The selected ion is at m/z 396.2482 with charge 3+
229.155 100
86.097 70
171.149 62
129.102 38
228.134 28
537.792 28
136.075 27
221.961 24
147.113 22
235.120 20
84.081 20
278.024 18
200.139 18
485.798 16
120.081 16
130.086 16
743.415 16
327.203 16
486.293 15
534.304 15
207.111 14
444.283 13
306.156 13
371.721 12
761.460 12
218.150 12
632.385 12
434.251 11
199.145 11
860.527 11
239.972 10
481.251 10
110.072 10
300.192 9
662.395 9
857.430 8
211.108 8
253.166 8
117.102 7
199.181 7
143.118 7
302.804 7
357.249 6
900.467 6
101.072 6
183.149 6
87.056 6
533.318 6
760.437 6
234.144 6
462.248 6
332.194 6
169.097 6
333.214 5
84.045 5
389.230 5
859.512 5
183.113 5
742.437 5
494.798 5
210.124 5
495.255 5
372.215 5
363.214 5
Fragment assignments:
m/z 229.155: y2
m/z 300.192: y3
m/z 534.304: y5
m/z 662.395: y6
m/z 761.460: y7
m/z 860.527: y8
m/z 494.798: y9++
m/z 199.145: b2
m/z 327.203: b3
m/z 444.283: b8++
m/z 486.293: y9-NH3++
m/z 171.149: a2
m/z 306.156: int(PHA)
m/z 363.214: int(KPH)
m/z 434.251: int(KPHA)
m/z 84.045: immonium Q-NH3
m/z 84.081: immonium K-NH3
m/z 86.097: immonium L/I
m/z 101.072: immonium Q
m/z 110.072: immonium H
Ranking:
- VVQVVKPHAPL, 99%
Mods: none; Molecular formula: C56H95N15O13; Monoisotopic mass: 1185.7234 Da; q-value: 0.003; Neutral mass: 1185.723 Da; Order taken from the database: P7-H8, P10-L11

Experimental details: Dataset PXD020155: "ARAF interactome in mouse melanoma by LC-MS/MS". Sample origin: Mus musculus. Conditions of this sample: strain: NRAS-mutated mouse melanoma cells; material: cultured melanoma cells; medium: HAM F-12 with 10% fetal bovine serum; extract: anti-ARAF immunoprecipitation, on-bead tryptic digest. Proteins were proteolysed with trypsin. For these measurements the instrument was Q Exactive HF-X and fragmentation was done by HCD.